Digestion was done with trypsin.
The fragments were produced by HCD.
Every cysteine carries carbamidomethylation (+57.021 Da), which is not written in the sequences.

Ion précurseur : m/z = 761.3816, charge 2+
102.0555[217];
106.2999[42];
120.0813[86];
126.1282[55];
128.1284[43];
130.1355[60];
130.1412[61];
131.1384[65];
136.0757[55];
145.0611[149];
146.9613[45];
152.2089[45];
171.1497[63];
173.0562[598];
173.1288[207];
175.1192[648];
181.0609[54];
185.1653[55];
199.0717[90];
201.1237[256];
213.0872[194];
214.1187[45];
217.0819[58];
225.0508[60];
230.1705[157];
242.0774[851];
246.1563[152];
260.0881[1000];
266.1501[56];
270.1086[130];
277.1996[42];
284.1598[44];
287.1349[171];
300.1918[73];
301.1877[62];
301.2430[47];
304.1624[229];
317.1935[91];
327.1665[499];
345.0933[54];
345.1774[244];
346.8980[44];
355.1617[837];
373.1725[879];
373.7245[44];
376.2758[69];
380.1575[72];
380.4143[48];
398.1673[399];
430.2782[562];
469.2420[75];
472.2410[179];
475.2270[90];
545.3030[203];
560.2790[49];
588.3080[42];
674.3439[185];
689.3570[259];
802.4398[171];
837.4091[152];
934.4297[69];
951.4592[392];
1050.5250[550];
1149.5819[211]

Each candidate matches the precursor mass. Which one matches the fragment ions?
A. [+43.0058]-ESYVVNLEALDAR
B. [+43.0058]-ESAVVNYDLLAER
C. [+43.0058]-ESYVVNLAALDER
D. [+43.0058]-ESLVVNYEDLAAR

Choose D, [+43.0058]-ESLVVNYEDLAAR. b and y ions matched in the spectrum: 6 for A, 4 for B, 5 for C and 14 for D.

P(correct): 99%
Fragment assignments: 260.0881 -> b2, 373.1725 -> b3, 242.0774 -> b2-H2O, 355.1617 -> b3-H2O, 175.1192 -> y1, 173.0562 -> b1, 430.2782 -> y4, 1050.5250 -> y9, 951.4592 -> y8, 201.1237 -> internal SL, 345.1774 -> a3, 102.0555 -> imm(E), 1149.5819 -> y10, 173.1288 -> internal SL-CO, 545.3030 -> y5, 674.3439 -> y6, 472.2410 -> b4, 246.1563 -> y2, 837.4091 -> y7, 145.0611 -> a1, 317.1935 -> y3, 300.1918 -> internal SLV, 934.4297 -> y8-NH3, 136.0757 -> imm(Y), 214.1187 -> internal VN